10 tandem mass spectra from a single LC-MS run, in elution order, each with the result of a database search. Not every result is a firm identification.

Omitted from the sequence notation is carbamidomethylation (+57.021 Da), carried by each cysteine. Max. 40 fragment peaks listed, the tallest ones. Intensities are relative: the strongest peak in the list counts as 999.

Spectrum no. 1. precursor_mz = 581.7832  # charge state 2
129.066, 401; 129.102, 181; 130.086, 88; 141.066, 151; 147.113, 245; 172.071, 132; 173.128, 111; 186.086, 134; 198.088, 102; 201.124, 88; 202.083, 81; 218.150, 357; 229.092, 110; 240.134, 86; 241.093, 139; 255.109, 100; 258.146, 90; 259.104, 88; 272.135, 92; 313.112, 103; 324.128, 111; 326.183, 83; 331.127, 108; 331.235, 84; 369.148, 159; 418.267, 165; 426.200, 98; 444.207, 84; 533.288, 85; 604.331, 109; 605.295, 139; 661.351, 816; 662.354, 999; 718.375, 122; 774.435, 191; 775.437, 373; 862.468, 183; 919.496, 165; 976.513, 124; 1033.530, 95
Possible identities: {"SDLELGGTDQK": 0.90}
Theoretical neutral mass: 1161.5513 Da | From protein: Tyrosine--tRNA ligase (tyrS, Q1LRC3) | Observed mass: 1161.552 Da
Peak assignments:
147.113  y1
605.295  y6
718.375  y7
129.102  y1-H2O
130.086  y1-NH3
258.146  y2-NH3
Another precursor seems to contribute: AGGGGSIGADSIAK (2+, m/z 580.80): b2 129.066, b3 186.086, y2 218.150, y3 331.235, y4 418.267, y6 604.331, y7 661.351, y8 774.435

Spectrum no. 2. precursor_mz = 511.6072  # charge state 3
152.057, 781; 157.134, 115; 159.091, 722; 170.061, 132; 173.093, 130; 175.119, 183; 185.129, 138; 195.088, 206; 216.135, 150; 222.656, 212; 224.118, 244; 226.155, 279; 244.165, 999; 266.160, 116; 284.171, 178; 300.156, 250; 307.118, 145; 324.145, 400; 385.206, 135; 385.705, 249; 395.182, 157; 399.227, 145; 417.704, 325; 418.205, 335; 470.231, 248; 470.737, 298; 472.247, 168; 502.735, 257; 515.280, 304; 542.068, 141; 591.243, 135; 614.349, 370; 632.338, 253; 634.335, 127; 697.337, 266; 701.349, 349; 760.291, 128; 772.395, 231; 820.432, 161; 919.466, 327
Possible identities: {"SKDALVFATQSTHK": 0.99}
Theoretical neutral mass: 1531.7995 Da | From protein: Arginine/lysine/ornithine decarboxylase (ldcC, Q1LJP9) | Observed mass: 1531.800 Da
Peak assignments:
284.171  y2
472.247  y4
701.349  y6
772.395  y7
919.466  y8
216.135  b2
515.280  b5
614.349  b6
266.160  y2-H2O

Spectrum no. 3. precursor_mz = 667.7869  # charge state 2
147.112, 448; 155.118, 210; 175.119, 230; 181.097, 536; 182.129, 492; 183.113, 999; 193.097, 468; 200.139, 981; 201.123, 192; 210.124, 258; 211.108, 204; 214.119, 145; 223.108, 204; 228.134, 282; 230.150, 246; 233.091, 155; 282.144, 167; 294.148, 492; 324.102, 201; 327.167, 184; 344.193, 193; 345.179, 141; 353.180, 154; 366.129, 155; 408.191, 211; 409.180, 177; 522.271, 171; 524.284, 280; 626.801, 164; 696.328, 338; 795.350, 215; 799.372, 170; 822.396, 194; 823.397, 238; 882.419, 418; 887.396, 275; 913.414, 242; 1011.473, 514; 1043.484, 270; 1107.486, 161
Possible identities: {"YCESVGDYVSR": 0.99}
Theoretical neutral mass: 1333.5609 Da | From protein: Bacterioferritin (bfr, Q1LRU2) | Observed mass: 1333.559 Da
Peak assignments:
175.119  y1
524.284  y4
696.328  y6
882.419  y8
1011.473  y9
324.102  b2
344.193  y3-NH3

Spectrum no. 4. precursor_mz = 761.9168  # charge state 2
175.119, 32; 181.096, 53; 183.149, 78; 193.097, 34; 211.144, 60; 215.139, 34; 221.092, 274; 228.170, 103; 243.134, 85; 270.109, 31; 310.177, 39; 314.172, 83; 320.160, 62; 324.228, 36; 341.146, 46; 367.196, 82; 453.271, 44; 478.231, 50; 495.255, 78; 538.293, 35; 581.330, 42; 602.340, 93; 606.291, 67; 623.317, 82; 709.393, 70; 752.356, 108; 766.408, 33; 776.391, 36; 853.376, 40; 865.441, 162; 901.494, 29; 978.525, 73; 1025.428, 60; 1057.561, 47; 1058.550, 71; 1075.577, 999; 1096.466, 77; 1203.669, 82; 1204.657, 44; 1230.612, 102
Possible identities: {"YGVKPILEQQGYK": 0.99}
Theoretical neutral mass: 1521.8191 Da | From protein: Lipoprotein (Rmet_4988, Q1LDC6) | Observed mass: 1521.819 Da
Peak assignments:
310.177  y2
367.196  y3
495.255  y4
623.317  y5
752.356  y6
865.441  y7
978.525  y8
1075.577  y9
538.293  y9++
1203.669  y10
602.340  y10++
221.092  b2
320.160  b3
478.231  y4-NH3
606.291  y5-NH3
1057.561  y9-H2O
1058.550  y9-NH3
193.097  a2
183.149  internal PI-CO
211.144  internal PI
215.139  internal LE-CO
228.170  internal VK
243.134  internal LE
324.228  internal PIL
453.271  internal PILE
581.330  internal PILEQ

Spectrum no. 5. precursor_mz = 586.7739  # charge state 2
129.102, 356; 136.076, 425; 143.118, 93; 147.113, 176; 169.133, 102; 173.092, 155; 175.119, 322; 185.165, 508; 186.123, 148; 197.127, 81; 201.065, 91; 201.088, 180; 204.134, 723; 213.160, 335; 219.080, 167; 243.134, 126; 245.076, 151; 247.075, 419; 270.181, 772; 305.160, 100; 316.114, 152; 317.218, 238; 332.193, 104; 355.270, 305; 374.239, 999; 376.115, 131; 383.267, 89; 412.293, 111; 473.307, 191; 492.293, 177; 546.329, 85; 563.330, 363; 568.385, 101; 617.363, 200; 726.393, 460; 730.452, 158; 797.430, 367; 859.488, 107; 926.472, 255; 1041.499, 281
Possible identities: {"MDEAYAAVFR": 0.99}
Theoretical neutral mass: 1171.5332 Da | From protein: O-Sialoglycoprotein endopeptidase (yeaZ, Q1LNJ8) | Observed mass: 1171.533 Da
Peak assignments:
175.119  y1
492.293  y4
563.330  y5
726.393  y6
797.430  y7
926.472  y8
1041.499  y9
247.075  b2
376.115  b3
305.160  y2-NH3
219.080  a2
316.114  internal DEA
136.076  imm. Y

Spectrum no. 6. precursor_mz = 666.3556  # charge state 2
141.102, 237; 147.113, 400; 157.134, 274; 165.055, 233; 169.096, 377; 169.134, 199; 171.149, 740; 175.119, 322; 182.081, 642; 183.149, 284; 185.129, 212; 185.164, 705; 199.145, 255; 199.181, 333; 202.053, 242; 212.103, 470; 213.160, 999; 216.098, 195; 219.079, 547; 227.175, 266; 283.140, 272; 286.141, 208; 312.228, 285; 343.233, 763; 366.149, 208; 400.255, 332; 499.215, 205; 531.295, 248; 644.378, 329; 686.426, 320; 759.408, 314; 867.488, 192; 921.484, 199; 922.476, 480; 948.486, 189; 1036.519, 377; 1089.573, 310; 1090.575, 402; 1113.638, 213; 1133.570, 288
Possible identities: {"VVPNYDLMGPVK": 0.99}
Theoretical neutral mass: 1330.6955 Da | From protein: Enoyl-[acyl-carrier-protein] reductase [NADH] (fabI, Q1LQX5) | Observed mass: 1330.697 Da
Peak assignments:
147.113  y1
343.233  y3
400.255  y4
531.295  y5
644.378  y6
759.408  y7
922.476  y8
1036.519  y9
1133.570  y10
199.145  b2
171.149  a2

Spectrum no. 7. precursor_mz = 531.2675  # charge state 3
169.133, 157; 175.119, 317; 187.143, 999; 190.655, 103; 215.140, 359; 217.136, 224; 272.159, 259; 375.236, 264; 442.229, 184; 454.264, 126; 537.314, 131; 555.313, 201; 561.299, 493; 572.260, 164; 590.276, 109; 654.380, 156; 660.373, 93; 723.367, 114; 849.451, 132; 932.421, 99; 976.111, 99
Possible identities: {"HFGFTVENVADTVR": 0.90}
Theoretical neutral mass: 1590.7791 Da | From protein: Transketolase (cbbT2, Q1LJ23) | Observed mass: 1590.781 Da
Peak assignments:
175.119  y1
375.236  y3
561.299  y5
660.373  y6
590.276  b5
932.421  b8
572.260  b5-H2O
442.229  internal VENV

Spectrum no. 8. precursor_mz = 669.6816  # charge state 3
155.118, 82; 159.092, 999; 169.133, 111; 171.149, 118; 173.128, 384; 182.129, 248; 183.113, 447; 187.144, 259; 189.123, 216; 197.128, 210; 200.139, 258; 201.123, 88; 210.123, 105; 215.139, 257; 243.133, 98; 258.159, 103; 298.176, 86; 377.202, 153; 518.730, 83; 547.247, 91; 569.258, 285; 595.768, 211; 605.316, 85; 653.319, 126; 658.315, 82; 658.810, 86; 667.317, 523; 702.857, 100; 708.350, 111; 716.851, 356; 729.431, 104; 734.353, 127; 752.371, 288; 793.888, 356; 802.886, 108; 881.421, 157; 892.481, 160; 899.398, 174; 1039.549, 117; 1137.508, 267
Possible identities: {"RWEQPSDHTPVVATLTLG": 0.90}
Theoretical neutral mass: 2006.0221 Da | From protein: Exodeoxyribonuclease III (Xth) (xthA2, Q1LP51) | Observed mass: 2006.023 Da
Peak assignments:
189.123  y2
899.398  b7
518.730  b8++
1137.508  b9
569.258  b9++
667.317  b11++
716.851  b12++
752.371  b13++
802.886  b14++
658.315  b11-H2O++
658.810  b11-NH3++
793.888  b14-H2O++
169.133  internal PV-CO
187.144  internal TL-CO
197.128  internal PV
215.139  internal TL
298.176  internal TPV
159.092  imm. W

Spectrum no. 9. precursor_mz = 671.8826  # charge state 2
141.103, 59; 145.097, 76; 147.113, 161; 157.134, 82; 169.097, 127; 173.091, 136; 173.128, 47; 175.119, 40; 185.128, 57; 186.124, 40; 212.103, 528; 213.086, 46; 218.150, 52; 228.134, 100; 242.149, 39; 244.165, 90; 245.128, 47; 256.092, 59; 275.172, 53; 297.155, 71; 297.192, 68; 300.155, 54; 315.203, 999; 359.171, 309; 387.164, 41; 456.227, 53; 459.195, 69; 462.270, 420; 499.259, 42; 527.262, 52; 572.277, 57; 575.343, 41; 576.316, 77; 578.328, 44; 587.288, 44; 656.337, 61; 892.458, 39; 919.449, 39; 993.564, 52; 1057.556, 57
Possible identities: {"IADANGLLLLDSK": 0.90}
Theoretical neutral mass: 1341.7504 Da | From protein: ATPase (yjgR, Q1LQA4) | Observed mass: 1341.751 Da
Peak assignments:
147.113  y1
575.343  y5
185.128  b2
300.155  b3
157.134  a2

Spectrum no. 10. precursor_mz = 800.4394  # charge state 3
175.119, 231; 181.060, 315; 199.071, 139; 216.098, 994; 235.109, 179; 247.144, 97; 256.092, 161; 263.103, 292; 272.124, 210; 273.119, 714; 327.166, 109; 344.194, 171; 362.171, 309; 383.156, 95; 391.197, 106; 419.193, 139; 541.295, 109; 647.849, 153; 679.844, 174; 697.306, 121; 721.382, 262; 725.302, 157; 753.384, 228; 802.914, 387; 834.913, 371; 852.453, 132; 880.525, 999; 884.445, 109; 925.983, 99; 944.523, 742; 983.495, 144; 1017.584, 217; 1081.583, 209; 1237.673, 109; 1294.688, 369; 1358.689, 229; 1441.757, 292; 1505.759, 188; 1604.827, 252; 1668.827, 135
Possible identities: {"[Gln->pyro-Glu]-QQVHNPHLIYPGQILYLVQR": 0.55}
Observed mass: 2398.296 Da
Peak assignments:
175.119  y1
852.453  b15-H2O++
Another precursor seems to contribute: SQGVDFVYFGGYHPEM[Oxidation]GLLLR (3+, m/z 801.06): b2 216.098, b3 273.119, y8 944.523, y9 1081.583, y12 1358.689, y13 1505.759, y14 1668.827

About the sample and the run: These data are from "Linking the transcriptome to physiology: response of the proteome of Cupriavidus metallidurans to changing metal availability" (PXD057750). The sample derives from Cupriavidus metallidurans CH34. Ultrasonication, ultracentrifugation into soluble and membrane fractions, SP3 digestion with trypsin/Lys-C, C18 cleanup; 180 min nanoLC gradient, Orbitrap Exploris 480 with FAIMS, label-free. Sample conditions: medium: Tris-buffered mineral salt medium with sodium gluconate. Digestion was done with trypsin. Data were collected with HCD fragmentation on Orbitrap Exploris 480.